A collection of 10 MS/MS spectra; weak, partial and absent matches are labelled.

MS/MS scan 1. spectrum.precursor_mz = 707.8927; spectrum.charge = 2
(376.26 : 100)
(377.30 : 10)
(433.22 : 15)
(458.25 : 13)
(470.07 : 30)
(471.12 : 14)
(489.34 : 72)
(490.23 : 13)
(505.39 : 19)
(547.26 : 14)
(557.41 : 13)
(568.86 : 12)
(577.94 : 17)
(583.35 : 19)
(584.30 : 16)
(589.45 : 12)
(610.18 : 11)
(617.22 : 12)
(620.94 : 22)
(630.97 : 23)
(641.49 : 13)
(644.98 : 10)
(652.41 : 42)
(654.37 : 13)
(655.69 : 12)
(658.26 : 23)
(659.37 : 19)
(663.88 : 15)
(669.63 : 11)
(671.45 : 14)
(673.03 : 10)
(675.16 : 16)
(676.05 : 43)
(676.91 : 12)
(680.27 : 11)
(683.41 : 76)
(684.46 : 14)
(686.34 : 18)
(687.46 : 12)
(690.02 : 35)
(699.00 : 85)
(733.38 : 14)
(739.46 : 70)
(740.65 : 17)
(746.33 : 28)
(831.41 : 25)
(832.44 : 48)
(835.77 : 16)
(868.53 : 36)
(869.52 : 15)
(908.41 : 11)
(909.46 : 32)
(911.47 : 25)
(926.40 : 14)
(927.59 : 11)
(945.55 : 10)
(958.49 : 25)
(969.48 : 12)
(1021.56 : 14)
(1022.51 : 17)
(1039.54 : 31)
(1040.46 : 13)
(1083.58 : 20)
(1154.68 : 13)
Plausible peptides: {"IFANTESYLK[TMT6plex]": "99%"}
Taxon: Homo sapiens
Marked peaks: [(376.26, "y1+ +K[TMT6plex]"), (489.34, "y2+ +L"), (652.41, "y3+ +Y"), (739.46, "y4+ +S"), (868.53, "y5+ +E"), (969.48, "y6+ +T"), (1083.58, "y7+ +N"), (1154.68, "y8+ +A"), (577.94, "y8++"), (547.26, "b5+"), (926.40, "b8+ +ESY"), (1039.54, "b9+ +L"), (658.26, "b6-H2O+"), (746.33, "b7-NH3+"), (908.41, "b8-H2O+"), (1021.56, "b9-H2O+"), (1022.51, "b9-NH3+"), (699.00, "prec-H2O++"), (377.30, "y1+ isotope"), (490.23, "y2+ isotope"), (740.65, "y4+ isotope"), (869.52, "y5+ isotope"), (1040.46, "b9+ isotope")]

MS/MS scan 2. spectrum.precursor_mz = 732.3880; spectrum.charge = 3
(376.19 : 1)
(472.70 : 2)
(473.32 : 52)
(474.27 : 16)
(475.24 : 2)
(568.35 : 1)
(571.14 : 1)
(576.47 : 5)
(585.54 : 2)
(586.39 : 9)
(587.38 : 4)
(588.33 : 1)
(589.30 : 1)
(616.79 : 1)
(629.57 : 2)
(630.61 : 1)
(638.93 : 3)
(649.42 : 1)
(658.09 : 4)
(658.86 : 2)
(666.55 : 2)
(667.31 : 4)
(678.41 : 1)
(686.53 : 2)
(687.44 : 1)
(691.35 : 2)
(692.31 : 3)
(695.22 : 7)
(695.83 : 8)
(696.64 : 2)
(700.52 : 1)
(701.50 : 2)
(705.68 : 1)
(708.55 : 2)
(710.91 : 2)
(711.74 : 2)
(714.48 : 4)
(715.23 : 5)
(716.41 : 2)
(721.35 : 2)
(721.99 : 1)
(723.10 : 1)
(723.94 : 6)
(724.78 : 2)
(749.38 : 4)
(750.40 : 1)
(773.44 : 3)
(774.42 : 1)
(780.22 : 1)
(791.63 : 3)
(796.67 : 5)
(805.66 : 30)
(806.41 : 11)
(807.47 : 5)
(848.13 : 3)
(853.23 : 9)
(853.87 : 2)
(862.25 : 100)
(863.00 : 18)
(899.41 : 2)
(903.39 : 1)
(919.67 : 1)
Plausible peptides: {"K[TMT6plex]DAEEEESELGYIPK[TMT6plex]": "75%", "[TMT6plex]-KDAEEEESELGYIPK[TMT6plex]": "15%"}
The doubt is over which residue is modified.
Taxon: Homo sapiens
Marked peaks (top candidate): [(586.39, "y3+ +IPK[TMT6plex]"), (749.38, "y4+ +Y"), (806.41, "y5+ +G"), (638.93, "b9++"), (695.83, "b10++ +L"), (723.94, "b11++ +G"), (805.66, "b12++ +Y"), (473.32, "y2+ or b2+"), (862.25, "y13++ or b13++"), (587.38, "y3+ isotope"), (750.40, "y4+ isotope"), (807.47, "y5+ isotope")]

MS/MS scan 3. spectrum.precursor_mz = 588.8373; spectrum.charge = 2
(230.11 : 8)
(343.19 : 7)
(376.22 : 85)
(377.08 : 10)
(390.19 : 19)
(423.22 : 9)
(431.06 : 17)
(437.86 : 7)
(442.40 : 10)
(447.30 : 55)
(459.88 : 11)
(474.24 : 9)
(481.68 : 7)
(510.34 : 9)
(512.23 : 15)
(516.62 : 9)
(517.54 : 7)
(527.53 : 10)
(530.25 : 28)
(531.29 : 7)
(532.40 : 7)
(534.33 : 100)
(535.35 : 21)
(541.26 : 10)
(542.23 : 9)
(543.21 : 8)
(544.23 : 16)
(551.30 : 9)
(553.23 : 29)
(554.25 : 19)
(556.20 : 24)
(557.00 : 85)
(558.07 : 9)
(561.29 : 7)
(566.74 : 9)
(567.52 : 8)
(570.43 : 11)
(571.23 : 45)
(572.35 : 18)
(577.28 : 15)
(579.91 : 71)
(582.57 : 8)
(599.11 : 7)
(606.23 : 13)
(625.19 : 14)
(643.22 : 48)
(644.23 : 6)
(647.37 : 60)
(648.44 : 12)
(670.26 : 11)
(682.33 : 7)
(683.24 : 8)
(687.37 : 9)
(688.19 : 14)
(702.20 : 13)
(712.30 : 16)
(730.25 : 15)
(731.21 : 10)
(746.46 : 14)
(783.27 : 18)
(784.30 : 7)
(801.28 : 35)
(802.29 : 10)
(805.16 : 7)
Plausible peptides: {"VDSEVLSAK[TMT6plex]": "99%"}
Taxon: Homo sapiens
Marked peaks: [(376.22, "y1+ +K[TMT6plex]"), (447.30, "y2+ +A"), (534.33, "y3+ +S"), (647.37, "y4+ +L"), (746.46, "y5+ +V"), (481.68, "y7++ +SE"), (431.06, "b4+"), (530.25, "b5+ +V"), (643.22, "b6+ +L"), (730.25, "b7+ +S"), (801.28, "b8+ +A"), (512.23, "b5-H2O+"), (625.19, "b6-H2O+"), (712.30, "b7-H2O+"), (783.27, "b8-H2O+"), (579.91, "prec-H2O++"), (377.08, "y1+ isotope"), (531.29, "b5+ isotope"), (535.35, "y3+ isotope"), (644.23, "b6+ isotope"), (648.44, "y4+ isotope"), (784.30, "b8-H2O+ isotope"), (802.29, "b8+ isotope")]

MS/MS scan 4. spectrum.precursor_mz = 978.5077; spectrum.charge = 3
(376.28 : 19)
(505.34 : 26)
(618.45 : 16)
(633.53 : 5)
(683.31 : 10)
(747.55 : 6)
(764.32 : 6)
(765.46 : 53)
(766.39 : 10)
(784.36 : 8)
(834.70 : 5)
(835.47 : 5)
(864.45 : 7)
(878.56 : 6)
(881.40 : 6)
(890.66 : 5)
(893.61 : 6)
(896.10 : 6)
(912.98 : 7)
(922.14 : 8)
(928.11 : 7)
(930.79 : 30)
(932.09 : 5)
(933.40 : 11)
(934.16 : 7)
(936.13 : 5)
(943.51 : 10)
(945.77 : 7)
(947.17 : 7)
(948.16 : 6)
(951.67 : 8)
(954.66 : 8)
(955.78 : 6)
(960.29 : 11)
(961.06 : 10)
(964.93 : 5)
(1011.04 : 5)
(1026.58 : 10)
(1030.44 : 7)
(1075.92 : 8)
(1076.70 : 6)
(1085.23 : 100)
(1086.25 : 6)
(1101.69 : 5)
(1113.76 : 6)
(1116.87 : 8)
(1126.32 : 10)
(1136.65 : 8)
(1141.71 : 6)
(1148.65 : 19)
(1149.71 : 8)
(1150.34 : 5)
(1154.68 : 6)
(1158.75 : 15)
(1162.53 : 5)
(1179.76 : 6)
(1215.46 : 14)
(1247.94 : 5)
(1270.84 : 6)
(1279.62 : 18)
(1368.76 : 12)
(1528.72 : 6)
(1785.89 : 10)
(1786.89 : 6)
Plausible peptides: {"AVENPTATEIQDVC[Carbamidomethyl]SAVGLNVFLEK[TMT6plex]": "99%"}
Taxon: Homo sapiens
Marked peaks: [(376.28, "y1+ +K[TMT6plex]"), (505.34, "y2+ +E"), (618.45, "y3+ +L"), (765.46, "y4+ +F"), (864.45, "y5+ +V"), (1148.65, "y8+ +GLN"), (890.66, "y14++"), (954.66, "y15++ +Q"), (1011.04, "y16++ +I"), (1126.32, "y18++ +TE"), (683.31, "b7+"), (784.36, "b8+ +T"), (1154.68, "b11+ +EIQ"), (1368.76, "b13+ +DV"), (1528.72, "b14+ +C[Carbamidomethyl]"), (1785.89, "b17+ +SAV"), (893.61, "b17++"), (922.14, "b18++ +G"), (1085.23, "b21++ +LNV"), (1158.75, "b22++ +F"), (1215.46, "b23++ +L"), (1279.62, "b24++ +E"), (747.55, "y4-H2O+"), (1136.65, "b11-H2O+"), (912.98, "b18-H2O++"), (1026.58, "b10+ or b20-H2O++"), (1149.71, "y8+ isotope"), (1786.89, "b17+ isotope")]

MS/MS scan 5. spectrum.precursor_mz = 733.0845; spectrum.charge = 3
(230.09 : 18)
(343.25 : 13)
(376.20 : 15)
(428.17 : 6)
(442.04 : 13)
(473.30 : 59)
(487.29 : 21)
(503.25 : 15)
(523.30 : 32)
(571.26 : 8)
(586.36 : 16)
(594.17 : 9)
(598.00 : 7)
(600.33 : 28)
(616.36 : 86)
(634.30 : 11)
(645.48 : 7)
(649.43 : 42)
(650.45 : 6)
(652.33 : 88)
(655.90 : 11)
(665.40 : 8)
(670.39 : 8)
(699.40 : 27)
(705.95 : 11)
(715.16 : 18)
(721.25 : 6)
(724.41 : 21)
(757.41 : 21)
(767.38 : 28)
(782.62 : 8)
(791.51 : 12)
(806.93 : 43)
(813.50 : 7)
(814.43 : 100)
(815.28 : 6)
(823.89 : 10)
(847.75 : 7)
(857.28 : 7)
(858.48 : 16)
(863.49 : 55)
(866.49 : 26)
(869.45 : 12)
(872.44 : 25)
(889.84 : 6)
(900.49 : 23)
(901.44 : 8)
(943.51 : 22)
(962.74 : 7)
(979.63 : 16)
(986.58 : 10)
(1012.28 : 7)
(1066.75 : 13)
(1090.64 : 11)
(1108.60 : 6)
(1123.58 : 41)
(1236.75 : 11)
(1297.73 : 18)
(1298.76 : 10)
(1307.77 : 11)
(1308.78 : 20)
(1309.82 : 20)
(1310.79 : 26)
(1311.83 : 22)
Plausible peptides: {"NSLK[TMT6plex]DLPDVQELITQVR": "99%"}
Taxon: Homo sapiens
Marked peaks: [(503.25, "y4+"), (616.36, "y5+ +I"), (858.48, "y7+ +EL"), (986.58, "y8+ +Q"), (1297.73, "y11+ +PDV"), (649.43, "y11++"), (705.95, "y12++ +L"), (900.49, "b6+"), (670.39, "b10++"), (791.51, "b12++ +EL"), (962.74, "b15++ +ITQ"), (1012.28, "b16++ +V"), (979.63, "b7-H2O+"), (782.62, "b12-H2O++"), (872.44, "a6+"), (901.44, "b6+ isotope"), (1298.76, "y11+ isotope")]

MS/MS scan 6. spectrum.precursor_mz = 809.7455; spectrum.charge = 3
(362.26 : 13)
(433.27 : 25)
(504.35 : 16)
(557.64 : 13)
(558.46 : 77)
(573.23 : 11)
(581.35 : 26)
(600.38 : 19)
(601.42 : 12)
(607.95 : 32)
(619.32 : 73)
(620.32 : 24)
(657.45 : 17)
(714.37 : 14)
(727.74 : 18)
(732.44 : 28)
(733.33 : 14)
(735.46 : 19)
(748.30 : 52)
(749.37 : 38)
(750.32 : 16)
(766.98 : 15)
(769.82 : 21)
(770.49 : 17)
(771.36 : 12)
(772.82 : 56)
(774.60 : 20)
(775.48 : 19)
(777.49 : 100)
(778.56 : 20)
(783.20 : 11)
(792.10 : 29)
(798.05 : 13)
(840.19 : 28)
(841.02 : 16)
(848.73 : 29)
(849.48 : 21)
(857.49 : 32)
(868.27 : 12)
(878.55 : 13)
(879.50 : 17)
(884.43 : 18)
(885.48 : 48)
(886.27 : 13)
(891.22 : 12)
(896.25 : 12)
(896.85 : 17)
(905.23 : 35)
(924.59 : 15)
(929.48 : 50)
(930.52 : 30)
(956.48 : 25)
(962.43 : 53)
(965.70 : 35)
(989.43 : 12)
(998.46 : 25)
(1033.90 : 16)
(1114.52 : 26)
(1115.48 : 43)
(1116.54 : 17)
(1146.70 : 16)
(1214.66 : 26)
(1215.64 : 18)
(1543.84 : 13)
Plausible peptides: unidentified

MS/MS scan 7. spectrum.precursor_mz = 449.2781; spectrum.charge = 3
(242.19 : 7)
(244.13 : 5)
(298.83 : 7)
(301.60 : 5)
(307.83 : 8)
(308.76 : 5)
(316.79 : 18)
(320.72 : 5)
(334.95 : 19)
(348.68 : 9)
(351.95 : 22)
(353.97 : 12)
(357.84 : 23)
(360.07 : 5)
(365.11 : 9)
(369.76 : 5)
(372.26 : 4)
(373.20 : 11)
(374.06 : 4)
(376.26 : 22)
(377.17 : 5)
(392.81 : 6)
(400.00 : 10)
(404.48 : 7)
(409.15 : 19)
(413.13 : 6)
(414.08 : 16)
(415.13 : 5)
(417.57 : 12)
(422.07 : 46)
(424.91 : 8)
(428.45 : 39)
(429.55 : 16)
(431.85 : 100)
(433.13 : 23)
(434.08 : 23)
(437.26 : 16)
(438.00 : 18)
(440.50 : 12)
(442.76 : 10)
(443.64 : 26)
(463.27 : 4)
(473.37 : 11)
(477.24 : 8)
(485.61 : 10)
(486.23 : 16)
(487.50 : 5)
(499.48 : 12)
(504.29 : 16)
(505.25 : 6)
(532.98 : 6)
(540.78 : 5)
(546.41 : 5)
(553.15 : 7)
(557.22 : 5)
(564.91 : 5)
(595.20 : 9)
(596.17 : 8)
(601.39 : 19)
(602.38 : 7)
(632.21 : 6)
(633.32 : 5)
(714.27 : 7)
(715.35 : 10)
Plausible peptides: {"K[TMT6plex]DQLQQK[TMT6plex]": "50%"}
Marked peaks: [(376.26, "y1+ +K[TMT6plex]"), (504.29, "y2+ +Q"), (373.20, "y4++ +LQ"), (437.26, "y5++ +Q"), (473.37, "b2+ +K[TMT6plex]D"), (601.39, "b3+ +Q"), (357.84, "b4++ +L"), (422.07, "b5++ +Q"), (377.17, "y1+ isotope"), (505.25, "y2+ isotope"), (602.38, "b3+ isotope")]

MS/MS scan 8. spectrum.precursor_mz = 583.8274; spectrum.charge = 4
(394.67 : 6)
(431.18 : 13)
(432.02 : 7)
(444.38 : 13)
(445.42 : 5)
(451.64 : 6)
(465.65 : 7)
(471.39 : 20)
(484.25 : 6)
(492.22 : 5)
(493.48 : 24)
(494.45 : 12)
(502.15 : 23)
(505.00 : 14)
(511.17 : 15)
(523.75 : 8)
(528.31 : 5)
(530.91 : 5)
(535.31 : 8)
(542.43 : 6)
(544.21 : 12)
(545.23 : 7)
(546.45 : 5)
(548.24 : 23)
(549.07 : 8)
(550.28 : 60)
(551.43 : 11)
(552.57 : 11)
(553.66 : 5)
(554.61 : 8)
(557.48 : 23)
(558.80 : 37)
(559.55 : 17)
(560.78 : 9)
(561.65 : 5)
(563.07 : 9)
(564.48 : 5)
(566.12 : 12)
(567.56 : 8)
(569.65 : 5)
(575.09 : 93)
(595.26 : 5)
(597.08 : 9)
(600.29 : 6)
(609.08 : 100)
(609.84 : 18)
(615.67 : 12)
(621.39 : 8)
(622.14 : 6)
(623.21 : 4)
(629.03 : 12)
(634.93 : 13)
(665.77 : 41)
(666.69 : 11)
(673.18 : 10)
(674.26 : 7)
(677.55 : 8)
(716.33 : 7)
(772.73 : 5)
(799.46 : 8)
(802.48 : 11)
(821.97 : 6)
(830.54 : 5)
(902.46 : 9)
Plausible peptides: {"K[TMT6plex]LSDDNTIGK[TMT6plex]EEIQQR": "95%"}
Taxon: Homo sapiens
Marked peaks: [(431.18, "y3+ +QQR"), (544.21, "y4+ +I"), (802.48, "y6+ +EE"), (609.08, "y8++ +GK[TMT6plex]"), (665.77, "y9++ +I"), (471.39, "b2+ +K[TMT6plex]L"), (902.46, "b6+"), (558.80, "b8++ +TI"), (550.28, "b8-H2O++ or b8-NH3++")]

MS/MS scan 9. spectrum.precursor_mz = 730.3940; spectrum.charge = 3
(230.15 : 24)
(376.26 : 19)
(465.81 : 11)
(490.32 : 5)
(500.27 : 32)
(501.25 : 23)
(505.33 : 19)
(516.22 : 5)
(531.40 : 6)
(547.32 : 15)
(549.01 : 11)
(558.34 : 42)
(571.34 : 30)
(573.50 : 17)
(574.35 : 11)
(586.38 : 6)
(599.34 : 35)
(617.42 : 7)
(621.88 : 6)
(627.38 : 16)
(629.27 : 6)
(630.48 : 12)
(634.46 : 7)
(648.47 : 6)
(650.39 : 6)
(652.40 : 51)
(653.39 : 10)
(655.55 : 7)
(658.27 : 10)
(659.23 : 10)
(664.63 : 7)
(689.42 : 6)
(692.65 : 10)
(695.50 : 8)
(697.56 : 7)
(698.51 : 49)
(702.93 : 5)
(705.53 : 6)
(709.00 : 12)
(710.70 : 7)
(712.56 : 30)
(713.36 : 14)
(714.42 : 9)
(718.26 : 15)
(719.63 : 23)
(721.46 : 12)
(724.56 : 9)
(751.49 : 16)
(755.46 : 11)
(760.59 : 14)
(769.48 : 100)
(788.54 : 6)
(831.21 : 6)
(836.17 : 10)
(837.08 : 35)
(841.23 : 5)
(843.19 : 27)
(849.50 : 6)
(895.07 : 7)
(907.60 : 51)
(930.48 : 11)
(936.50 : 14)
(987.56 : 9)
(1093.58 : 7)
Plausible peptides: {"K[TMT6plex]SSGEIVYC[Carbamidomethyl]GQVFEK[TMT6plex]": "95%"}
Taxon: Homo sapiens
Marked peaks: [(376.26, "y1+ +K[TMT6plex]"), (505.33, "y2+ +E"), (652.40, "y3+ +F"), (751.49, "y4+ +V"), (936.50, "y6+ +GQ"), (549.01, "y7++ +C[Carbamidomethyl]"), (630.48, "y8++ +Y"), (718.26, "b5+"), (930.48, "b7+ +IV"), (465.81, "b7++"), (1093.58, "b8+ +Y"), (547.32, "b8++"), (627.38, "b9++ +C[Carbamidomethyl]"), (769.48, "b12++ +GQV"), (843.19, "b13++ +F"), (907.60, "b14++ +E"), (634.46, "y3-H2O+"), (571.34, "b4-H2O+"), (760.59, "b12-H2O++"), (724.56, "prec-H2O+++"), (653.39, "y3+ isotope")]

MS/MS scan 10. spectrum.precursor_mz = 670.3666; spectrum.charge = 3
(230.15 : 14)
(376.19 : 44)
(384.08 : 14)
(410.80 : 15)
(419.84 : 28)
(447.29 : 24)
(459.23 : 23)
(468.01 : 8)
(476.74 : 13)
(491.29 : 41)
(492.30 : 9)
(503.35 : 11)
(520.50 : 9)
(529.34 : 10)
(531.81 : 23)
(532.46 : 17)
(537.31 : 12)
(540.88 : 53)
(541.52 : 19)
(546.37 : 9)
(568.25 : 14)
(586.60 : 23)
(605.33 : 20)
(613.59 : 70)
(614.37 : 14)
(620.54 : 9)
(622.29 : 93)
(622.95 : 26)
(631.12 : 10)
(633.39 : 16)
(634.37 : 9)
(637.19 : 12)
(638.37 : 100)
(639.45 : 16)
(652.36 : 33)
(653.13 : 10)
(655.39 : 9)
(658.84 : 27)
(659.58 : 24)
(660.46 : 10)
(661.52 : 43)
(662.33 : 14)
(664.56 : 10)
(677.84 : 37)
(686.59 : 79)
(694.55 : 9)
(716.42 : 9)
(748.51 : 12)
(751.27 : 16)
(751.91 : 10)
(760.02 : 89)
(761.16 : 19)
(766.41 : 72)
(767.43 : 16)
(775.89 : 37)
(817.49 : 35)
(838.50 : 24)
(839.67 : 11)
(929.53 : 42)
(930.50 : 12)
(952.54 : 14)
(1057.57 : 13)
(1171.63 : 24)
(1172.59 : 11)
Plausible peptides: {"K[TMT6plex]TPNPANQYQFDK[TMT6plex]": "80%", "[TMT6plex]-KTPNPANQYQFDK[TMT6plex]": "20%"}
The doubt is over which residue is modified.
Taxon: Homo sapiens
Marked peaks (top candidate): [(376.19, "y1+ +K[TMT6plex]"), (491.29, "y2+ +D"), (638.37, "y3+ +F"), (766.41, "y4+ +Q"), (929.53, "y5+ +Y"), (1057.57, "y6+ +Q"), (529.34, "y6++"), (1171.63, "y7+ +N"), (586.60, "y7++"), (775.89, "y11++"), (459.23, "b2+ +K[TMT6plex]T"), (230.15, "b2++"), (838.50, "b6+"), (419.84, "b6++"), (952.54, "b7+ +N"), (476.74, "b7++"), (540.88, "b8++ +Q"), (686.59, "b10++ +YQ"), (760.02, "b11++ +F"), (817.49, "b12++ +D"), (652.36, "b4-H2O+"), (410.80, "b6-H2O++"), (531.81, "b8-H2O++"), (622.29, "b9++ or y8++"), (664.56, "prec-H2O+++"), (492.30, "y2+ isotope"), (639.45, "y3+ isotope"), (839.67, "b6+ isotope"), (930.50, "y5+ isotope"), (1172.59, "y7+ isotope")]

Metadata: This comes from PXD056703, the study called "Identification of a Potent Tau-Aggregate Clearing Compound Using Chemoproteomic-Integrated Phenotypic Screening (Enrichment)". Organism of origin: Homo sapiens. Chemoproteomic target identification for a tau-aggregate clearing compound: SH-SY5Y cells were treated with photoaffinity/alkyne probe compounds with or without excess competitor compound, and probe-labelled proteins were enriched and quantified by TMT multiplexing. The study aims to find the protein targets (e.g. ER thioredoxin-domain proteins) that mediate tau aggregate clearance. Recorded for this sample: strain: SH-SY5Y; material: cell lysate; extract: streptavidin enrichment of probe-labelled proteins. The peptides result from digestion with trypsin. Instrument: Orbitrap Fusion Lumos; fragmentation: CID. Low-resolution MS/MS; allow 0.5 m/z on fragment masses.